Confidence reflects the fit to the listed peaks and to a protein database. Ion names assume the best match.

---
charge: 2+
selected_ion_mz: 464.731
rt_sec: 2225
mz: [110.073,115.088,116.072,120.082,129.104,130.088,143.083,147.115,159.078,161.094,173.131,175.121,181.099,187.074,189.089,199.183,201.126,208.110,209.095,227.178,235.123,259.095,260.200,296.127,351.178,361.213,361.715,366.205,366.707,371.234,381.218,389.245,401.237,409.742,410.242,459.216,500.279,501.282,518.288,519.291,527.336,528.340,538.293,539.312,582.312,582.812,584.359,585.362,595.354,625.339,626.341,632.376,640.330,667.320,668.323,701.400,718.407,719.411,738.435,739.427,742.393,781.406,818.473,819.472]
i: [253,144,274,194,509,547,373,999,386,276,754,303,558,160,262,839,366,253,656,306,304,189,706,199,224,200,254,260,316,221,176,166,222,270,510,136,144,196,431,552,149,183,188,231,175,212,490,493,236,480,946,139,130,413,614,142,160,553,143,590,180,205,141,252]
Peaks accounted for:
y1 +K: 147.12
y2 +I: 260.20
y5 +TSF: 595.35
y6 +M[+15.9949]: 742.39
b2 +DA: 187.07
y1-H2O: 129.10
y1-NH3: 130.09
a2: 159.08
imm(F): 120.08
Putative peptide: DAM[+15.9949]TSFIK (high)
Modified residues: oxidation on M3; Source protein: dextransucrase (KIJ07_01180, A0ABS7V231); Location: 409-416; Order taken from the database: D1-A2, T4-F6

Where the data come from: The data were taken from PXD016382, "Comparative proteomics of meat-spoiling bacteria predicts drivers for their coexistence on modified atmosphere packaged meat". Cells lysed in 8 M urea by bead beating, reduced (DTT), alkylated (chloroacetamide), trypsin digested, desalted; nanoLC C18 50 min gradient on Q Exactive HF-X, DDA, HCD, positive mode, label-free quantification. Sample details: material: bacterial cells; medium: meat simulation medium; time: exponential growth phase. Proteins were proteolysed with trypsin. MS2 spectra: HCD, acquired on Q Exactive HF-X.